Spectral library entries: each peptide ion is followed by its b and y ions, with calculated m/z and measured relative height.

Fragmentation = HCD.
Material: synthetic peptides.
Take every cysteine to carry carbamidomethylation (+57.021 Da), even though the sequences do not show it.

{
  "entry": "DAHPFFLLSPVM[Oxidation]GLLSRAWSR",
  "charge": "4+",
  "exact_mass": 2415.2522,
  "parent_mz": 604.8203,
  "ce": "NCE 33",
  "ms2": [[175.119, 17, "y1"], [324.130, 30, "b3"], [358.164, 1, "b6++"], [414.706, 5, "b7++"], [438.246, 5, "y7++"], [463.587, 47, "y12+++"], [471.248, 5, "b8++"], [492.598, 17, "y13+++"], [514.764, 2, "b9++"], [519.267, 2, "y4"], [523.299, 28, "y9++"], [568.251, 11, "b5"], [596.816, 47, "y10++"], [646.351, 23, "y11++"], [694.877, 100, "y12++"], [715.320, 48, "b6"], [738.393, 50, "y13++"], [794.935, 20, "y14++"], [828.404, 74, "b7"], [851.477, 6, "y15++"], [941.488, 21, "b8"], [1028.520, 8, "b9"]]
}

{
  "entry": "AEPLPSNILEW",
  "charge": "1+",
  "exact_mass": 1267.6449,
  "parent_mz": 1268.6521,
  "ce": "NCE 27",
  "ms2": [[201.087, 1, "b2"], [298.140, 9, "b3"], [334.140, 1, "y2"], [411.224, 6, "b4"], [447.224, 2, "y3"], [508.277, 8, "b5"], [709.352, 10, "b7"], [822.436, 42, "b8"], [858.436, 100, "y7"], [935.520, 24, "b9"], [971.520, 3, "y8"], [1064.562, 31, "b10"], [1068.572, 64, "y9"], [1197.615, 1, "y10"]]
}

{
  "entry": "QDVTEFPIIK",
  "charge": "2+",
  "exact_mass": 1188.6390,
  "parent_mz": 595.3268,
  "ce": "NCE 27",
  "ms2": [[147.113, 12, "y1"], [244.093, 42, "b2"], [260.197, 8, "y2"], [343.161, 10, "b3"], [373.281, 2, "y3"], [424.250, 5, "y7++"], [444.209, 2, "b4"], [470.334, 30, "y4"], [473.784, 3, "y8++"], [573.251, 2, "b5"], [617.402, 47, "y5"], [720.320, 2, "b6"], [746.445, 44, "y6"], [847.492, 100, "y7"], [946.561, 28, "y8"]]
}

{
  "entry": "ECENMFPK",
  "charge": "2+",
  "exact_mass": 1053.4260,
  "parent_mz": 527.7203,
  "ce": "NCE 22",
  "ms2": [[147.113, 14, "y1"], [244.166, 100, "y2"], [290.081, 9, "b2"], [391.234, 62, "y3"], [463.199, 12, "y7++"], [522.274, 19, "y4"], [636.317, 34, "y5"], [664.207, 3, "b5"], [765.360, 46, "y6"], [811.275, 3, "b6"], [925.391, 3, "y7"]]
}

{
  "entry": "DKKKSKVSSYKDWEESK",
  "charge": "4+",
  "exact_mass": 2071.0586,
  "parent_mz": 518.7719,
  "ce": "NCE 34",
  "ms2": [[147.113, 64, "y1"], [234.145, 96, "y2"], [244.129, 32, "b2"], [339.658, 6, "y5++"], [358.227, 28, "b6++"], [363.187, 19, "y3"], [372.224, 9, "b3"], [407.761, 32, "b7++"], [427.250, 11, "b11+++"], [461.219, 17, "y7++"], [465.593, 19, "b12+++"], [492.230, 36, "y4"], [494.793, 4, "b9++"], [495.912, 6, "y12+++"], [500.319, 6, "b4"], [524.923, 6, "y13+++"], [527.619, 9, "b13+++"], [542.751, 9, "y8++"], [567.621, 9, "y14+++"], [576.325, 30, "b10++"], [586.267, 23, "y9++"], [610.320, 87, "y15+++"], [613.648, 11, "b15+++"], [629.783, 100, "y10++"], [640.372, 9, "b11++"], [642.658, 23, "b16+++"], [678.309, 47, "y5"], [679.317, 49, "y11++"], [697.886, 9, "b12++"], [715.446, 9, "b6"], [786.881, 9, "y13++"], [790.925, 6, "b13++"], [793.336, 66, "y6"], [850.928, 11, "y14++"], [855.446, 6, "b14++"], [921.431, 17, "y7"]]
}

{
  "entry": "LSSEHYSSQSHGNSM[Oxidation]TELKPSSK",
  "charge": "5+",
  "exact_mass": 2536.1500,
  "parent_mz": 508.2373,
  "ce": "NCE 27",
  "ms2": [[147.113, 20, "y1"], [201.123, 66, "b2"], [234.145, 7, "y2"], [277.632, 10, "b5++"], [330.208, 27, "y6++"], [415.183, 7, "b11+++"], [418.230, 90, "y4"], [445.253, 12, "y8++"], [446.196, 5, "b8++"], [477.901, 17, "y13+++"], [506.912, 12, "y14+++"], [546.325, 29, "y5"], [549.598, 7, "y15+++"], [554.257, 17, "b5"], [578.609, 22, "y16+++"], [607.620, 61, "y17+++"], [619.308, 17, "y11++"], [647.819, 56, "y12++"], [659.409, 56, "y6"], [661.974, 100, "y18+++"], [707.660, 59, "y19+++"], [707.803, 7, "b13++"], [716.348, 24, "y13++"], [750.675, 10, "y20+++"], [751.319, 17, "b14++"], [759.865, 12, "y14++"], [788.451, 15, "y7"], [824.836, 7, "b15++"], [875.360, 12, "b16++"], [889.499, 20, "y8"], [910.926, 7, "y17++"], [939.882, 17, "b17++"], [992.457, 5, "y18++"], [1036.534, 5, "y9"]]
}

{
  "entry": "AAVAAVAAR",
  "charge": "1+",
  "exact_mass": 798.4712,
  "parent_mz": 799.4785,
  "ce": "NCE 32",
  "ms2": [[143.081, 2, "b2"], [175.119, 56, "y1"], [242.150, 32, "b3"], [246.156, 7, "y2"], [313.187, 48, "b4"], [317.193, 12, "y3"], [384.224, 100, "b5"], [416.262, 5, "y4"], [483.293, 45, "b6"], [487.299, 5, "y5"], [554.330, 22, "b7"], [558.336, 3, "y6"], [625.367, 5, "b8"]]
}

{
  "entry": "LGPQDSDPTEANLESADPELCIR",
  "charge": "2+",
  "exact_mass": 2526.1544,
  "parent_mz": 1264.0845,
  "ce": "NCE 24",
  "ms2": [[175.119, 9, "y1"], [288.203, 2, "y2"], [396.224, 5, "b4"], [448.234, 14, "y3"], [511.251, 17, "b5"], [561.318, 8, "y4"], [598.283, 3, "b6"], [690.360, 2, "y5"], [713.310, 52, "b7"], [787.413, 100, "y6"], [902.440, 20, "y7"], [907.933, 3, "y16++"], [911.411, 3, "b9"], [973.477, 5, "y8"], [1040.453, 10, "b10"], [1060.509, 25, "y9"], [1111.490, 9, "b11"], [1179.032, 39, "y21++"], [1189.552, 14, "y10"], [1207.542, 6, "y22++"], [1225.533, 5, "b12"], [1302.636, 9, "y11"], [1338.617, 6, "b13"], [1416.679, 13, "y12"], [1467.660, 9, "b14"], [1487.716, 13, "y13"], [1554.692, 2, "b15"], [1616.758, 6, "y14"], [1625.729, 5, "b16"], [1740.756, 30, "b17"], [1814.859, 35, "y16"], [1929.886, 5, "y17"], [1966.851, 2, "b19"]]
}